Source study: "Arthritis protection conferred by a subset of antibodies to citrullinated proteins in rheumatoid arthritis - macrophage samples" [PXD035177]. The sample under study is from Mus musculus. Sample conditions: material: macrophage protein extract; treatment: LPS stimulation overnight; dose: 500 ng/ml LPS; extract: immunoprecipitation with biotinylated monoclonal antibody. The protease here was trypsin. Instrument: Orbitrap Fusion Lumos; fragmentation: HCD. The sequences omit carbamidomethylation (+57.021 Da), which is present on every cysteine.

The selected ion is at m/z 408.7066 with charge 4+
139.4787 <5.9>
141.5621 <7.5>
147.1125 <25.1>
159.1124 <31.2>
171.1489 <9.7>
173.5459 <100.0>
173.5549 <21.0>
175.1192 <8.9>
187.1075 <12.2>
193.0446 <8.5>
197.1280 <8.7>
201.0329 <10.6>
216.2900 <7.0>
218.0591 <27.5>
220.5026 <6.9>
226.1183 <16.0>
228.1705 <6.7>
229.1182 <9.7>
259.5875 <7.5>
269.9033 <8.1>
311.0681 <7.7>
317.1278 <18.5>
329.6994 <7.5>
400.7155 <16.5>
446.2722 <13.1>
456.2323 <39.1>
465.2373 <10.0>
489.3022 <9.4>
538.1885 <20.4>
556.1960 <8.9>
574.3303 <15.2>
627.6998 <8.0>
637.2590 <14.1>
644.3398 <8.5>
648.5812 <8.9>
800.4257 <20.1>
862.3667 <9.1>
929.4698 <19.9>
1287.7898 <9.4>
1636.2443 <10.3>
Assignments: 147.11 [y1], 489.30 [y4], 800.43 [y7], 400.72 [y7(2+)], 929.47 [y8], 465.24 [y8(2+)], 218.06 [b2], 317.13 [b3], 456.23 [y8-H2O(2+)]
Top candidate: GCVVTSVESSHDVKK (0.90)
PTMs: only the fixed ones
Theoretical neutral mass: 1630.7985 Da
Mass error: -0.7 ppm
Explained intensity: 30%
Bond coverage: 6 of 14
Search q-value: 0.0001
Protein: Pleckstrin (Plek, Q9JHK5)
Measured neutral mass: 1630.797 Da
Order taken from the database: G1-C2, V4-V7, S9-H11, D12-K14